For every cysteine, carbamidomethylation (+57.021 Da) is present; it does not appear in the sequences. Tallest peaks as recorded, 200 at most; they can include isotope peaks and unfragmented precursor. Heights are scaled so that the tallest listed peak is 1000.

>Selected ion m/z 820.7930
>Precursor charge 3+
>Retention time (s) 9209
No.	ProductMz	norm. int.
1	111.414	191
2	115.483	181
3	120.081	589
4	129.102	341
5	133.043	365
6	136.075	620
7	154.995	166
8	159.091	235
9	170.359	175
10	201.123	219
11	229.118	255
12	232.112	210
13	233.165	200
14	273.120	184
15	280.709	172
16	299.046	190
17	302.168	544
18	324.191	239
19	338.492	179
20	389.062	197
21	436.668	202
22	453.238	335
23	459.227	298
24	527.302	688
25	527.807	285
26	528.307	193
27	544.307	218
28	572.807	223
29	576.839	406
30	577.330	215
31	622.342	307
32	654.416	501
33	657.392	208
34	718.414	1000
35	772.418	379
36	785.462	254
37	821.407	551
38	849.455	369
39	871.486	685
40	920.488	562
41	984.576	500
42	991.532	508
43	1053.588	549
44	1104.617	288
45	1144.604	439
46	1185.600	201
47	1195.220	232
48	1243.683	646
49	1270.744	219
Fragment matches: 129.102 is y1-H2O | 133.043 is imm(C(cam)) | 136.075 is imm(Y) | 201.123 is internal LD-CO | 229.118 is internal LD | 459.227 is internal PM(ox)TI | 544.307 is b5 | 654.416 is y6-CH4SO | 657.392 is b6 | 718.414 is y6 | 772.418 is b7 | 785.462 is y7-CH4SO | 849.455 is y7 | 871.486 is b8 | 920.488 is y8 | 984.576 is b9 | 991.532 is y9 | 1104.617 is y10 | 1144.604 is b10 | 1243.683 is b11
Best candidate: LPYVALDVICVLLAAMPM(ox)TILK
ID confidence: secure
Molecular formula: C114H194N24O29S3
Theoretical neutral mass: 2459.3606 Da
Precursor error: -1.4 ppm
Share of listed intensity explained: 51%
Protein: Isoform 2 of Phospholipid phosphatase 1 (Plpp1, Q61469-2)
Protein positions: 7-28
Protein's organism: Mus musculus
Neutral mass: 2459.357 Da

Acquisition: The sample was obtained from Mus musculus. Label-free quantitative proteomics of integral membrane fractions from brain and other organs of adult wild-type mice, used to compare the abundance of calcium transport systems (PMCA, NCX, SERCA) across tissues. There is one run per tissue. Conditions of this sample: genotype: wild type; material: spleen; extract: integral membrane fraction (carbonate-extracted); time: adult. enzyme=trypsin.